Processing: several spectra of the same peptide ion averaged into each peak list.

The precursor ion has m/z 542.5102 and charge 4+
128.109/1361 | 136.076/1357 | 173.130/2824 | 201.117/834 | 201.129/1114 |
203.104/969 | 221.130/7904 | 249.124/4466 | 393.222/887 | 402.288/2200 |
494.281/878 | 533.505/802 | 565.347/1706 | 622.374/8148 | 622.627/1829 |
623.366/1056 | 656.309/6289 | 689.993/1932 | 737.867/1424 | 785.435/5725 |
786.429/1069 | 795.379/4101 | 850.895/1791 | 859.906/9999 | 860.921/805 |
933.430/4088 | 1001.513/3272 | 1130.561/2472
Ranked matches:
  VTTFEDSEKESEYGYVRK (prob. 99%)
Calculated mass: 2166.0117 Da
Stretches of unproven order: S7-K9, S11-E12, V16-K18
Peak identities:
- y14++, 859.906
- y5, 622.374
- int TF-CO, 221.130
- y16+++, 656.309
- y6, 785.435
- int TF, 249.124
- y13++, 795.379
- y15++, 933.430
- y8, 1001.513
- a2, 173.130
- y9, 1130.561
- y3, 402.288
- y17+++, 689.993
- y15+++, 622.627
- y14-H2O++, 850.895
- y4, 565.347
- y12++, 737.867
- immonium Y, 136.076
- y6 iso1, 786.429
- int TT, 203.104
- y6++, 393.222

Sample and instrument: Species: Zea mays. Fragmentation was carried out by CID.